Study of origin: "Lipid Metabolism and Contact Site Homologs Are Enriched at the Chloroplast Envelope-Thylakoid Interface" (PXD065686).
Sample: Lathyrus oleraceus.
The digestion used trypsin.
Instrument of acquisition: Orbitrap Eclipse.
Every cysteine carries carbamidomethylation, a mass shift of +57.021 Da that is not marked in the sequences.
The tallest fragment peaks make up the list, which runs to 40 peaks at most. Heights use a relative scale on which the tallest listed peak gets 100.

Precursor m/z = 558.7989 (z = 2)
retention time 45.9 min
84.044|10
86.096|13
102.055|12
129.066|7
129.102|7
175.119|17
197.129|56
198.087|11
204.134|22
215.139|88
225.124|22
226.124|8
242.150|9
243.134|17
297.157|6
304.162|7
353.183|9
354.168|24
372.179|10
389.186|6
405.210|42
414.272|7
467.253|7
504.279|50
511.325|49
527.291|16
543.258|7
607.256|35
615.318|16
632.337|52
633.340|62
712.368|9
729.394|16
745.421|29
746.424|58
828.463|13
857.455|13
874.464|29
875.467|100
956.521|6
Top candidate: EIELQVTER (confidence 0.99)
Molecular formula: C47H81N13O18; Calculated monoisotopic mass: 1115.5823 Da; Precursor mass error: +0.9 ppm; Matched intensity: 45%; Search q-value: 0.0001; Stretches of unproven order: E1-I2
Peak identities: {"y(1)": 175.12, "y(2)": 304.16, "y(3)": 405.21, "y(4)": 504.28, "y(5)": 632.34, "y(6)": 745.42, "y(7)": 874.46, "b(2)": 243.13, "b(3)": 372.18, "b(2)-H2O": 225.12, "b(3)-H2O": 354.17, "b(4)-H2O": 467.25, "a(1)": 102.06, "a(2)": 215.14, "int LQ": 242.15, "imm. E-H2O": 84.04, "imm. L/I": 86.10}